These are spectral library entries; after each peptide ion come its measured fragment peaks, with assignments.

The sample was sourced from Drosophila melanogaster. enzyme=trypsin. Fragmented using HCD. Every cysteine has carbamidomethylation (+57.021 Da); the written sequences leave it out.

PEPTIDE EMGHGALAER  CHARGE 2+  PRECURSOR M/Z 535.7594
1. 101.072(4)
2. 102.056(4) = a1
3. 110.072(41) = H immonium
4. 112.088(4) = R-NH3 immonium
5. 120.081(5)
6. 126.463(3)
7. 129.103(33)
8. 130.087(7)
9. 132.886(3)
10. 147.113(10)
11. 158.093(8) = y1-NH3
12. 159.077(3)
13. 167.082(7)
14. 167.094(14) = int GH-CO
15. 175.120(29) = y1
16. 185.093(13)
17. 195.088(15) = int GH
18. 210.026(24)
19. 210.930(37)
20. 210.944(24)
21. 210.953(17)
22. 210.962(12)
23. 210.970(9)
24. 210.979(4)
25. 215.289(3)
26. 227.103(4)
27. 228.172(6)
28. 230.114(4)
29. 233.097(11) = a2
30. 240.099(3)
31. 243.081(6) = b2-H2O
32. 244.166(4)
33. 258.147(4)
34. 271.183(5)
35. 294.768(2)
36. 298.466(3)
37. 303.387(7)
38. 303.409(10)
39. 304.162(4) = y2
40. 358.174(3) = y3-NH3
41. 375.200(8) = y3
42. 377.206(16) = y7++
43. 377.230(3)
44. 388.197(8)
45. 393.448(3)
46. 405.716(8) = y8++
47. 409.167(23)
48. 427.177(7)
49. 437.162(12) = b4-H2O
50. 455.472(3)
51. 464.218(3)
52. 471.235(4) = y9++
53. 471.740(5) = y9++ isotope
54. 488.285(9) = y4
55. 494.184(6) = b5-H2O
56. 518.242(4)
57. 526.754(20) = precursor-H2O++
58. 559.322(13) = y5
59. 565.222(8) = b6-H2O
60. 616.344(100) = y6
61. 678.305(6) = b7-H2O
62. 753.403(6) = y7
63. 810.427(29) = y8
64. 850.372(3)
65. 867.573(3)
66. 950.442(3)
Conf.: 0.99